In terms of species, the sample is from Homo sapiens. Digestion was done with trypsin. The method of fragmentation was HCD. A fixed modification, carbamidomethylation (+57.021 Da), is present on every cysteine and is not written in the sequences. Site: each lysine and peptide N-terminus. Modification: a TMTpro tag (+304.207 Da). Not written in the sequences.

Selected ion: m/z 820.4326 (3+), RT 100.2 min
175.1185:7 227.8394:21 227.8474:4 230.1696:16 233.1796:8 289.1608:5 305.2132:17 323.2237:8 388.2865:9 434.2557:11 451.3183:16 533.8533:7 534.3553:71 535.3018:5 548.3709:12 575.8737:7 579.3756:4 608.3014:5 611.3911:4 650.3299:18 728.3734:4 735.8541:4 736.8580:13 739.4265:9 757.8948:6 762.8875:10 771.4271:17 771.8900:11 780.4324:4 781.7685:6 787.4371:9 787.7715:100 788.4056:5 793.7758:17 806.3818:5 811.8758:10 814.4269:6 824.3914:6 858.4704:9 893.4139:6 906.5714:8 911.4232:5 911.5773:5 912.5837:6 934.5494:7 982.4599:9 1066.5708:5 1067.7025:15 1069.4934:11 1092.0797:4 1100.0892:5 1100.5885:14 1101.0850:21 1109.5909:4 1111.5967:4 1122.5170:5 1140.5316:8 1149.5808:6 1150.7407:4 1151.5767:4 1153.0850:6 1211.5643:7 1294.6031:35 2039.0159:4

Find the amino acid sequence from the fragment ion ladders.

Precursor m/z 820.4326, charge 3+, neutral mass 2458.276 Da.

Series: b; read from: N-terminus; start: a proton (1.007):
b1 434.2557: +433.2484 = E with the terminal +304.21
b2 535.3018: +101.0461 = T
b3 650.3299: +115.0281 = D
b5 824.3914: +174.0615 = perhaps S + S
b6 911.4232: +87.0318 = S
b7 982.4599: +71.0367 = A
b8 1069.4934: +87.0335 = S
b9 1140.5316: +71.0382 = A
b10 1211.5643: +71.0327 = A
How far from the last b ion to MH+ minus water? 1229.71 = a gap, left open

Result: ETD(174.0615 Da)SASAA(1229.71 Da), incomplete where a mass is shown.

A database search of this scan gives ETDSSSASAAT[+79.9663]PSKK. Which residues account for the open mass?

Gap 174.0615 -> SS (174.064)
Gap 1229.71 -> T[+79.9663]PSK[+304.2071]K[+304.2071] (1229.703)
The peptide's calculated mass is 2458.277 Da.

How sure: 0.99
Peak assignments: 451.3183 = y1 | 1067.7025 = y4 | 534.3553 = y4^2 | 434.2557 = b1 | 535.3018 = b2 | 650.3299 = b3 | 824.3914 = b5 | 911.4232 = b6 | 982.4599 = b7 | 1069.4934 = b8 | 1140.5316 = b9 | 1211.5643 = b10 | 1150.7407 = y5-H3PO4 | 575.8737 = y5-H3PO4^2 | 611.3911 = y6-H3PO4^2 | 806.3818 = b5-H2O | 893.4139 = b6-H2O | 1122.5170 = b9-H2O | 1294.6031 = b11-H3PO4 | 787.7715 = prec-H3PO4^3 | 814.4269 = prec-H2O^3 | 305.2132 = intact tag